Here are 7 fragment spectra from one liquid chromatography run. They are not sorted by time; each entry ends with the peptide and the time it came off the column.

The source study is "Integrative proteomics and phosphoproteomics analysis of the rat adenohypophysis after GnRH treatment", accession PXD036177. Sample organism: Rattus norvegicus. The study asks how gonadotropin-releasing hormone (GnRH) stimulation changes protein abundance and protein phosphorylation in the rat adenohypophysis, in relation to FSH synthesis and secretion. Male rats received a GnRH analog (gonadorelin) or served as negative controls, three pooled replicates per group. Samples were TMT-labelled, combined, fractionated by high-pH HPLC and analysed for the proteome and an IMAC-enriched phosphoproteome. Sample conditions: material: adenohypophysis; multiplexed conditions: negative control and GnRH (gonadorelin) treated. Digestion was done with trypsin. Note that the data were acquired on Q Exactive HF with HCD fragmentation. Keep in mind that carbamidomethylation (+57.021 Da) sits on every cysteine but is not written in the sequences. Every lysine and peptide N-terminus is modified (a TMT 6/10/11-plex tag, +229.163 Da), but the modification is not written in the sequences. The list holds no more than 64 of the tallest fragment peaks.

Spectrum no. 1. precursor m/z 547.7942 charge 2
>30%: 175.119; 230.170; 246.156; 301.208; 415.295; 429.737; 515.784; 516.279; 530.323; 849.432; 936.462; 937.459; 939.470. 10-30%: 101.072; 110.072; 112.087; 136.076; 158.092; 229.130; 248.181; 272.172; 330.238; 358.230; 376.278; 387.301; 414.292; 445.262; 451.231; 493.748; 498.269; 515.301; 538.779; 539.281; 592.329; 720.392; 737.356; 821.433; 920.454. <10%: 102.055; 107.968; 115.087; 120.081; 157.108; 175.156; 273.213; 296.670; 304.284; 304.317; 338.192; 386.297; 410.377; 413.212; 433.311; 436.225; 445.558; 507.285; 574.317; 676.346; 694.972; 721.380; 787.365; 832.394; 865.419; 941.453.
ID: QSFQEAR
Probability: 98%
Peak labels: y_1 = 175.119, y_2 = 246.156, y_6 = 737.356, b_1 = 358.230, b_2 = 445.262, b_3 = 592.329, b_4 = 720.392, b_5 = 849.432, y_1-H2O = 157.108, y_1-NH3 = 158.092, y_2-NH3 = 229.130, b_3-H2O = 574.317, b_5-NH3 = 832.394, a_1 = 330.238, a_5 = 821.433, precursor-NH3²⁺ = 539.281, Q immonium = 101.072, E immonium = 102.055, R-NH3 immonium = 112.087, F immonium = 120.081, cleaved tag = 230.170
Eluted at 13.6 min

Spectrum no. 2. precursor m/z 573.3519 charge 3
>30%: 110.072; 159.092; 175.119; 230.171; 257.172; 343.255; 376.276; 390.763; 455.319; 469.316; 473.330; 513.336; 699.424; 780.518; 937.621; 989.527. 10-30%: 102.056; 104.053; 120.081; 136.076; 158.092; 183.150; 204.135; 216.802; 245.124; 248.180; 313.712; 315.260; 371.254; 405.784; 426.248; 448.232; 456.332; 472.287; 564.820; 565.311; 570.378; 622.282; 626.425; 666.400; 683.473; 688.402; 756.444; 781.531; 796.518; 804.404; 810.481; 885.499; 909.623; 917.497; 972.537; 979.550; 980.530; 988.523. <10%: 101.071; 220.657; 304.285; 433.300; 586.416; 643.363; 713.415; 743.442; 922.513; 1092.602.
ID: LPPEQGAGLLHK
Probability: 99%
Peak labels: y_1 = 376.276, y_2 = 513.336, y_2²⁺ = 257.172, y_3 = 626.425, y_3²⁺ = 313.712, y_5 = 796.518, y_11²⁺ = 688.402, b_1 = 343.255, b_4 = 666.400, b_7 = 922.513, b_8 = 979.550, a_1 = 315.260, Q immonium = 101.071, E immonium = 102.056, H immonium = 110.072, cleaved tag = 230.171
Eluted at 36.6 min

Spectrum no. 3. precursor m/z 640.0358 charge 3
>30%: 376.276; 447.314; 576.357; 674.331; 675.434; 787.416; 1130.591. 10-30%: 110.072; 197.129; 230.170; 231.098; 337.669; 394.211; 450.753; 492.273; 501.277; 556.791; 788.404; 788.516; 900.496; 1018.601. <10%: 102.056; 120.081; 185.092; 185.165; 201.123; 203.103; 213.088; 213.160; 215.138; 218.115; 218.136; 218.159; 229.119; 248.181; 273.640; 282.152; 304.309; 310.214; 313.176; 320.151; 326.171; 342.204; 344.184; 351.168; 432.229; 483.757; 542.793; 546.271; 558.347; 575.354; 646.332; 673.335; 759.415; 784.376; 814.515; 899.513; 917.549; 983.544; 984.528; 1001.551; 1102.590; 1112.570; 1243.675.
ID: SDNQILTEIVEAK
Probability: 99%
Peak labels: y_1 = 376.276, y_2 = 447.314, y_3 = 576.357, y_5 = 788.516, y_6 = 917.549, y_7 = 1018.601, b_2 = 432.229, b_3 = 546.271, b_4 = 674.331, b_5 = 787.416, b_6 = 900.496, b_7 = 1001.551, b_8 = 1130.591, b_9 = 1243.675, y_3-H2O = 558.347, b_7-H2O = 983.544, b_7-NH3 = 984.528, b_8-H2O = 1112.570, a_8 = 1102.590, IV-CO internal = 185.165, LT-H2O internal = 197.129, VE-CO internal = 201.123, TE-CO internal = 203.103, TE-H2O internal = 213.088, IV internal = 213.160, LT internal = 215.138, VE internal = 229.119, TE internal = 231.098, LTE-H2O internal = 326.171, EIV internal = 342.204, LTE internal = 344.184, E immonium = 102.056, cleaved tag = 230.170
Eluted at 48.6 min

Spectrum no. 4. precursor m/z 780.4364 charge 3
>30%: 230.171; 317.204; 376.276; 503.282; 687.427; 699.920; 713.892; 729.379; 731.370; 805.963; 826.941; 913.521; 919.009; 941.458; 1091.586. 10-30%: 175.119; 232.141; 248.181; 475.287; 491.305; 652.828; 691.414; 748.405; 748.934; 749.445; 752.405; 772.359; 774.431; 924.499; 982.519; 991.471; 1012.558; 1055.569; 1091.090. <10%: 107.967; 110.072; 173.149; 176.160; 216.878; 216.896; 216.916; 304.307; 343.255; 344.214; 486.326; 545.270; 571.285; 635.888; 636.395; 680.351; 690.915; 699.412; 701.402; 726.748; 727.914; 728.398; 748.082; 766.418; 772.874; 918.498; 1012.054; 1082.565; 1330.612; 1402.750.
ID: SWPEPDQKPEPVDK
Probability: 99%
Peak labels: y_1 = 376.276, y_2 = 491.305, y_4 = 687.427, y_4²⁺ = 344.214, y_6 = 913.521, y_7²⁺ = 635.888, y_8²⁺ = 699.920, y_10²⁺ = 805.963, y_12²⁺ = 919.009, y_13²⁺ = 1012.054, b_1 = 317.204, b_2 = 503.282, b_4 = 729.379, b_6 = 941.458, b_8²⁺ = 713.892, b_10²⁺ = 826.941, b_13²⁺ = 982.519, y_8-H2O²⁺ = 690.915, y_8-NH3²⁺ = 691.414, a_2 = 475.287, precursor-H2O³⁺ = 774.431, QK internal = 486.326, PEPDQK internal = 924.499, cleaved tag = 230.171, y_7²⁺ M+1 = 636.395, y_13²⁺ M+1 = 1012.558
Eluted at 34.7 min

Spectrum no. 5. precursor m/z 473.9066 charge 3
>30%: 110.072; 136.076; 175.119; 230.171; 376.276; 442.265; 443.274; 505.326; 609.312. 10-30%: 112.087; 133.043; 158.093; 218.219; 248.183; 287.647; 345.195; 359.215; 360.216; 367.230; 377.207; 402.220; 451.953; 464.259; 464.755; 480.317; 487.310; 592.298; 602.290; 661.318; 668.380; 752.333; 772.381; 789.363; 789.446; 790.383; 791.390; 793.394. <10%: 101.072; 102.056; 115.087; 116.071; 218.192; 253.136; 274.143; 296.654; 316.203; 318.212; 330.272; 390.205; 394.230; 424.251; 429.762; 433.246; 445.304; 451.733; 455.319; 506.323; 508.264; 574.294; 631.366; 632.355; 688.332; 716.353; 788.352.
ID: M[Oxidation]QSCYEK
Probability: 99%
Peak labels: y_1 = 376.276, y_2 = 505.326, y_3 = 668.380, b_1 = 377.207, b_3 = 592.298, b_4 = 752.333, y_2-H2O = 487.310, b_3-H2O = 574.294, b_4-CH4SO = 688.332, Q immonium = 101.072, E immonium = 102.056, C(cam) immonium = 133.043, Y immonium = 136.076, cleaved tag = 230.171
Eluted at 16.0 min

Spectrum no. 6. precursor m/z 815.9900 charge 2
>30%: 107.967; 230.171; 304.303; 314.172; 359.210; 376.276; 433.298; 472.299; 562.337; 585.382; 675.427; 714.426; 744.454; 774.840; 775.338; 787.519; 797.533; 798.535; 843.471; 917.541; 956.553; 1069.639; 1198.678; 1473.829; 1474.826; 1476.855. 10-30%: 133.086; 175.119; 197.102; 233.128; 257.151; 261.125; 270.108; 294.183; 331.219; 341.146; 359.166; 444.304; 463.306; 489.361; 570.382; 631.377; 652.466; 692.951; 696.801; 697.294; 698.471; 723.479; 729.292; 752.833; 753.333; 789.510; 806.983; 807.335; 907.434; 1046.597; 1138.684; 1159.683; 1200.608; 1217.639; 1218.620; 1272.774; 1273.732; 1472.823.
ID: ELLEELLEGK
Probability: 99%
Peak labels: y_1 = 376.276, y_2 = 433.298, y_3 = 562.337, y_4 = 675.427, y_7 = 1046.597, y_8 = 1159.683, y_9 = 1272.774, b_1 = 359.210, b_2 = 472.299, b_3 = 585.382, b_4 = 714.426, b_5 = 843.471, b_6 = 956.553, b_7 = 1069.639, b_8 = 1198.678, a_1 = 331.219, a_2 = 444.304, precursor-H2O²⁺ = 806.983, cleaved tag = 230.171
Eluted at 54.3 min

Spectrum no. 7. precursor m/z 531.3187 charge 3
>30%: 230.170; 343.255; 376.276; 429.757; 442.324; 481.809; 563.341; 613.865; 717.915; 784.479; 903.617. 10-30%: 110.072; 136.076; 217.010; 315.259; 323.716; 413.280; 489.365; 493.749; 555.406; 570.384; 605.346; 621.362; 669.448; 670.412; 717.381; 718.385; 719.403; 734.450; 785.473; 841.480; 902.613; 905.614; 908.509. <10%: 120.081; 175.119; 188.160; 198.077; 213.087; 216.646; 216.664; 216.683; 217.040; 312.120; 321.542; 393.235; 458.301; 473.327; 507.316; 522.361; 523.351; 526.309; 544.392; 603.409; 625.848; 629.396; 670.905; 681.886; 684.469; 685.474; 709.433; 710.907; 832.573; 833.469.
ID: LFRPDLNMK
Probability: 99%
Peak labels: y_1 = 376.276, y_2 = 507.316, y_3 = 621.362, y_4 = 734.450, b_1 = 343.255, b_3²⁺ = 323.716, b_5²⁺ = 429.757, b_3-NH3 = 629.396, b_5-NH3 = 841.480, a_1 = 315.259, F immonium = 120.081, cleaved tag = 230.170
Probable second peptide in the scan: LVINDLTYHVRPPK (4+), giving b_2 = 442.324, y_2 = 473.327, b_3 = 555.406, y_3 = 570.384, b_4 = 669.448, b_5 = 784.479
Eluted at 41.7 min